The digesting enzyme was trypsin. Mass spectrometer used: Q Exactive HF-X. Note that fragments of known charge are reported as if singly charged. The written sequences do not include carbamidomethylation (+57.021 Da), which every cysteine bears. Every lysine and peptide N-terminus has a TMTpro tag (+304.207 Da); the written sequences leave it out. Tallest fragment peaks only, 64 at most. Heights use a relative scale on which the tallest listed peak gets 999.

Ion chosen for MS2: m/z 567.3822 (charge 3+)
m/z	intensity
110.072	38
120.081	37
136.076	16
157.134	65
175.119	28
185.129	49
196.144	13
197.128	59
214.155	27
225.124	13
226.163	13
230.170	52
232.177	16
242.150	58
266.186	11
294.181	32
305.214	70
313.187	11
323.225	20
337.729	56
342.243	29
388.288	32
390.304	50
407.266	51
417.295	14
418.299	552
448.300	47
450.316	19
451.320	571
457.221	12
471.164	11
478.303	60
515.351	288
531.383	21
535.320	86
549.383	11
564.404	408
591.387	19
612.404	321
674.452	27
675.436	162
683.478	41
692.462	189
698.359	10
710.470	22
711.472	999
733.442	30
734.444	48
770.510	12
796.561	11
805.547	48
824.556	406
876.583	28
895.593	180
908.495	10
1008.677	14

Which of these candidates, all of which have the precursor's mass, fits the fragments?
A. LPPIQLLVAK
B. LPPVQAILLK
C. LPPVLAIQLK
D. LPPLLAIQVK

LPPVLAIQLK, labeled C.

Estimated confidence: 99%
Fragment assignments:
  157.134 LA-CO internal
  185.129 LA internal
  197.128 PV internal
  214.155 IQ-CO internal
  226.163 y1++
  242.150 IQ internal
  294.181 PPV internal
  305.214 whole tag
  313.187 AIQ internal
  390.304 a1+
  407.266 PPVL internal
  418.299 b1+
  451.320 y1+
  478.303 PPVLA internal
  515.351 b2+
  564.404 y2+
  591.387 PPVLAI internal
  612.404 b3+
  674.452 y3-H2O+
  675.436 y3-NH3+
  683.478 a4+
  692.462 y3+
  711.472 b4+
  796.561 a5+
  805.547 y4+
  824.556 b5+
  876.583 y5+
  895.593 b6+
  1008.677 b7+